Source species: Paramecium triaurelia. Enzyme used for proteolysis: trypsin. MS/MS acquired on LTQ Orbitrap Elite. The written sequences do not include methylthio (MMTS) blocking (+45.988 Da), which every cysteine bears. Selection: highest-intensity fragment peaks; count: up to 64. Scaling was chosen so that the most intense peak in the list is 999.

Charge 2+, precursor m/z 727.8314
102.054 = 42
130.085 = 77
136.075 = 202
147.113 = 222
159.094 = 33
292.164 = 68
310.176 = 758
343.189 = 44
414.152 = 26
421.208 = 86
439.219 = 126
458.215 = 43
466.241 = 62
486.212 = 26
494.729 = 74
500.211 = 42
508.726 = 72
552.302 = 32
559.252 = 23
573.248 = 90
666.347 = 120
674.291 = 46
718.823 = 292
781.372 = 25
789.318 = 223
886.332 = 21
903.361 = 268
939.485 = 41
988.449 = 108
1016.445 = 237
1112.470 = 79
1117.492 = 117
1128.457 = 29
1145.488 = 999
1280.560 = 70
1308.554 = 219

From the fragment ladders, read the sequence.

With a charge of 2+, the precursor at m/z 727.8314 amounts to 1453.648 Da as a neutral molecule.

y series, read from the C-terminus, starting from water plus a proton (19.018):
y1 147.113: +128.095 = K
y2 310.176: +163.063 = Y
y3 439.219: +129.043 = E
y4 552.302: +113.083 = L/I
y5 666.347: +114.045 = N
y6 781.372: +115.025 = D
y 1112.470: +331.098 = a stretch that the mass alone does not identify
Difference between MH+ and the last y ion: 342.19 = a gap, perhaps R + W

b series from the N-terminal end, starting value H+ (1.007):
b2 343.189: +342.182 = a gap, perhaps R + W
b3 458.215: +115.026 = D
b5 674.291: +216.076 = a gap, perhaps D + T, or E + S
b6 789.318: +115.027 = D
b7 903.361: +114.043 = N
b8 1016.445: +113.084 = L/I
b9 1145.488: +129.043 = E
b10 1308.554: +163.066 = Y
End of the b ladder to MH+ - H2O: 128.09 = K

So far the sequence reads <gap 342.182>D<gap 216.076>DNLEYK, with masses in place of the unread parts. Each L may be isoleucine.

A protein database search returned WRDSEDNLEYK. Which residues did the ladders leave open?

342.182 Da is WR, whose residues add up to 342.180.
216.076 Da is SE, whose residues add up to 216.075.
Its calculated mass is 1453.647 Da, and the precursor gives 1453.648.

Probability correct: 98%
Assignments:
- Imm-E, 102.054
- y1-NH3, 130.085
- Imm-Y, 136.075
- y1, 147.113
- Imm-W, 159.094
- y2-H2O, 292.164
- y2, 310.176
- b2, 343.189
- y3-H2O, 421.208
- y3, 439.219
- b3, 458.215
- b8-NH3(2+), 500.211
- b8(2+), 508.726
- y4, 552.302
- b9(2+), 573.248
- y5, 666.347
- b5, 674.291
- parent-H2O(2+), 718.823
- y6, 781.372
- b6, 789.318
- b7-NH3, 886.332
- b7, 903.361
- a8, 988.449
- b8, 1016.445
- y9, 1112.470
- a9, 1117.492
- b9-NH3, 1128.457
- b9, 1145.488
- a10, 1280.560
- b10, 1308.554